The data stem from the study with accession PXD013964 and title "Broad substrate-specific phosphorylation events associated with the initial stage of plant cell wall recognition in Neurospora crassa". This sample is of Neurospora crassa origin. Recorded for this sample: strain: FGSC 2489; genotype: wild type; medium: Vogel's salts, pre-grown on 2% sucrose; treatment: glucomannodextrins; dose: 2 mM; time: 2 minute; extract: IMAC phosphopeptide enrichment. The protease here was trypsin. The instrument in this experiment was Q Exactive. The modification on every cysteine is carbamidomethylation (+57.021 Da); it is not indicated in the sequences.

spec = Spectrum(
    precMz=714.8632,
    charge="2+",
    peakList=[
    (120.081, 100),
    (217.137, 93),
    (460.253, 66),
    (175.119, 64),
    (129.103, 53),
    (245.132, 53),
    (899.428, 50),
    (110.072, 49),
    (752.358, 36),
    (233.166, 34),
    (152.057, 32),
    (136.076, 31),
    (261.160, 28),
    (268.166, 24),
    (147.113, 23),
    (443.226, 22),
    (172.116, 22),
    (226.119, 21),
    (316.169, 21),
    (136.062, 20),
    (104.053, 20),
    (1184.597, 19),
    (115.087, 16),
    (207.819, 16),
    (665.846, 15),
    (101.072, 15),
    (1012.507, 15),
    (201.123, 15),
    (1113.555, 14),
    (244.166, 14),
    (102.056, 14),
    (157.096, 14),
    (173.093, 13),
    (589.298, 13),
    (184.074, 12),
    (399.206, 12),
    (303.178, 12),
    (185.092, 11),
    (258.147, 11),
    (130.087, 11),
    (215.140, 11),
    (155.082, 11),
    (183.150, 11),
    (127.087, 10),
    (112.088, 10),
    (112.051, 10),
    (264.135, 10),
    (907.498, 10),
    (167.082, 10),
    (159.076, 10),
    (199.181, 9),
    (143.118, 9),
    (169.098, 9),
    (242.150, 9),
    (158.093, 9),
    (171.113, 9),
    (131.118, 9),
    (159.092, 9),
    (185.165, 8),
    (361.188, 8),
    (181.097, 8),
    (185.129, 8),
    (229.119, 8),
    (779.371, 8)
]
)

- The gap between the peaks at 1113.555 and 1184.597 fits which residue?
  The gap equals 71.042 and corresponds to alanine (A), which has a residue mass of 71.037.

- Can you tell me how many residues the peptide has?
  The peptide is 12 residues long.

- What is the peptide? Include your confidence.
  MLATLFYEPSTR (prob. 99%)

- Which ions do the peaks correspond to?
  y_1 +R 175.119
y_4 +PST 460.253
y_5 +E 589.298
y_6 +Y 752.358
y_7 +F 899.428
y_8 +L 1012.507
y_9 +T 1113.555
y_10 +A 1184.597
b_2 +ML 245.132
b_3 +A 316.169
y_1-NH3 158.093
y_4-NH3 443.226
b_4-H2O 399.206
a_2 217.137
int. AT-H2O 155.082
int. PS-CO 157.096
int. PS-H2O 167.082
int. AT 173.093
int. PS 185.092
int. LA 185.129
int. TL 215.140
int. LF-CO 233.166
int. LF 261.160
immonium E 102.056
immonium M 104.053
immonium R-NH3 112.088
immonium F 120.081
immonium Y 136.076

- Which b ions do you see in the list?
  b2 and b3.

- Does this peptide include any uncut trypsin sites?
  No missed cleavages.

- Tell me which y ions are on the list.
  y1, y4, y5, y6, y7, y8, y9 and y10.